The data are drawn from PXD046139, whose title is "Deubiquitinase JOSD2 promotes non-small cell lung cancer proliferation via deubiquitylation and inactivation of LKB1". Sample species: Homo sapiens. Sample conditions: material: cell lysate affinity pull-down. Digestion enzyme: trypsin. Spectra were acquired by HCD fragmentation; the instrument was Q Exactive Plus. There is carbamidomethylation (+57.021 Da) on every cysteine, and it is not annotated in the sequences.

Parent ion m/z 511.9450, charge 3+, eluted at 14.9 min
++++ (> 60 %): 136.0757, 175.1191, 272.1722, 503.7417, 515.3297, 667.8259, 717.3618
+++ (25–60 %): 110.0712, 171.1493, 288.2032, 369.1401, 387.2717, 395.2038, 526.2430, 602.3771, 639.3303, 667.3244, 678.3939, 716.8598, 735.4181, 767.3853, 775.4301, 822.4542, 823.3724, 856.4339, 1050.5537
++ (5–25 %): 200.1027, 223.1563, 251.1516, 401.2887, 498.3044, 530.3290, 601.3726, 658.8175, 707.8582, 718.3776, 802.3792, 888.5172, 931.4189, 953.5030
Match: KIHTTMSGYQVLR
Probability correct: 99%
Next best: n/a
Mods: none; Chemical formula: C67H112N20O19S; Error: -0.1 ppm; Matched intensity: 35%; Backbone bonds with an ion: 7 of 12; Taxon: Homo sapiens
Annotated peaks:
- y_1+, 175.1191
- y_2+, 288.2032
- y_3+, 387.2717
- y_4+, 515.3297
- y_5+, 678.3939
- y_6+, 735.4181
- y_7+, 822.4542
- b_8+, 856.4339
- y_4-NH3+, 498.3044
- imm H, 110.0712
- imm Y, 136.0757